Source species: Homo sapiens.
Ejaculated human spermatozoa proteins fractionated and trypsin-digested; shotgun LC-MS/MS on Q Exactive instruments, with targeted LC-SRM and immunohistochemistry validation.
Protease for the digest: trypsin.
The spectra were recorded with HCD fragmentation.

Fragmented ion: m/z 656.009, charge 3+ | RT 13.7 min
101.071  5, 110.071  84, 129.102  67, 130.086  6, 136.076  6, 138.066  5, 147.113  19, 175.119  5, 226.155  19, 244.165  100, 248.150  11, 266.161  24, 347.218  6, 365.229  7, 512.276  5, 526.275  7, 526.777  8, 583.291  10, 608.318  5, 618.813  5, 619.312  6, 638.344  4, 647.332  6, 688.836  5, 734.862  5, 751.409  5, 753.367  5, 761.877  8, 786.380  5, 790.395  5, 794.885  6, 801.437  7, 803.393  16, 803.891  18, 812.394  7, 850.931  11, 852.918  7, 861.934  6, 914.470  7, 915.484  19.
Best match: HKVTGVEYHNAGTQTVPK
Match probability: 99%
Modifications: none
Calculated monoisotopic mass: 1965.0068 Da
Matched intensity: 93%
Cleavages seen: 12 of 17
Protein match: IQ motif and ubiquitin-like domain-containing protein (IQUB, Q8NA54)
Protein's organism: Homo sapiens
Order taken from the database: H1-K2, T4-E7, T13-Q14
Peak annotations:
101.071  5 "imm. Q", 110.071  84 "imm. H", 129.102  67 "y1-H2O", 130.086  6 "y1-NH3", 136.076  6 "imm. Y", 138.066  5 "unknown", 147.113  19 "y1", 175.119  5 "unknown", 226.155  19 "y2-H2O", 244.165  100 "y2", 248.150  11 "b2-H2O", 266.161  24 "b2", 347.218  6 "b3-H2O", 365.229  7 "b3", 512.276  5 "unknown", 526.275  7 "b9++", 526.777  8 "y10++", 583.291  10 "b10++", 608.318  5 "y11++", 618.813  5 "b11++", 619.312  6 "b11++ 13C", 638.344  4 "unknown", 647.332  6 "b12++", 688.836  5 "b13-H2O++", 734.862  5 "unknown", 751.409  5 "b7", 753.367  5 "b14-NH3++", 761.877  8 "b14++", 786.380  5 "unknown", 790.395  5 "unknown", 794.885  6 "unknown", 801.437  7 "y8", 803.393  16 "b15-H2O++", 803.891  18 "b15-NH3++", 812.394  7 "b15++", 850.931  11 "y16++", 852.918  7 "b16-H2O++", 861.934  6 "b16++", 914.470  7 "b8", 915.484  19 "y9".